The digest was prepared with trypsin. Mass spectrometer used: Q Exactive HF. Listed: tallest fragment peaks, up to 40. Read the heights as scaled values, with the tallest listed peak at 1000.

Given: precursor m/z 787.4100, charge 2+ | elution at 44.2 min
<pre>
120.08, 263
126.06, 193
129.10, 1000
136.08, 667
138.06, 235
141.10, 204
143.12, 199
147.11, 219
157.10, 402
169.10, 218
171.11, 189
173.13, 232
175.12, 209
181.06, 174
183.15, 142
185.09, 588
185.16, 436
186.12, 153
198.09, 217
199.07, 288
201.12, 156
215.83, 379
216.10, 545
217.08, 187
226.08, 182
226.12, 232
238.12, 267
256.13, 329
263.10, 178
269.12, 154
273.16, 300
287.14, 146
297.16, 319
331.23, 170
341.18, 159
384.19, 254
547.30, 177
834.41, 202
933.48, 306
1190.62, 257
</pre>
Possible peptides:
1. SPAQSAVVDTATDLAK (prob. 0.99)
PTMs: none | Molecular formula: C66H112N18O26 | Mass error: +3.8 ppm | Explained intensity: 44% | Bonds covered: 8 of 15 | From protein: Uncharacterized protein (IFM60648_06953, A0ABQ1AM06) | Residues: 54-69 | Peptide ends: one end was not made by the enzyme
Interpreted peaks: 147.11 -> y1, 331.23 -> y3, 547.30 -> y5, 834.41 -> y8, 933.48 -> y9, 1190.62 -> y12, 185.09 -> b2, 256.13 -> b3, 384.19 -> b4, 129.10 -> y1-H2O, 201.12 -> y2-NH3, 238.12 -> b3-H2O, 157.10 -> a2, 269.12 -> int. AQS-H2O, 287.14 -> int. AQS, 297.16 -> int. PAQ